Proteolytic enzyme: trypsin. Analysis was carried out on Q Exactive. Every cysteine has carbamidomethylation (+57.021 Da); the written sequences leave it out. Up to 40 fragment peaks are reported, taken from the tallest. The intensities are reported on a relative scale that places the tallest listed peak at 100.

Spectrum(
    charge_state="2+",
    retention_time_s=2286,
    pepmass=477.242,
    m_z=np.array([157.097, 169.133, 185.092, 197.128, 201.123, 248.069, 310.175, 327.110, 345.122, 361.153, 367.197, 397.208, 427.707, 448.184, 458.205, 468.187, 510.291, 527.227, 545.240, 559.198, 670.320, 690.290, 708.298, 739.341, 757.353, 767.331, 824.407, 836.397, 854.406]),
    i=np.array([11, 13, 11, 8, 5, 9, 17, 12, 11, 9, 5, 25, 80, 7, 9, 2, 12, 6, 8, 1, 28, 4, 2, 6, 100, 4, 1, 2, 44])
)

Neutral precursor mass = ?
M = (m/z − 1.00728) × 2 = 952.469 Da.

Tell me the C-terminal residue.
Lysine (K)

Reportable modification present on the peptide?
Negative.

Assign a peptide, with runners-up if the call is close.
VPSCLSYK
Confidence: almost certain, 99%

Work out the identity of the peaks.
- internal PS-28, 157.097
- a2, 169.133
- internal PS, 185.092
- b2, 197.128
- internal LS, 201.123
- internal SC, 248.069
- y2, 310.175
- internal PSC-18, 327.110
- internal PSC, 345.122
- internal SCL, 361.153
- y3, 397.208
- y7(2+), 427.707
- internal SCLS, 448.184
- internal PSCL, 458.205
- y4, 510.291
- internal PSCLS, 545.240
- y5, 670.320
- internal PSCLSY, 708.298
- y6-18, 739.341
- y6, 757.353
- y7-18, 836.397
- y7, 854.406

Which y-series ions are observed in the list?
y2, y3, y4, y5, y6 and y7.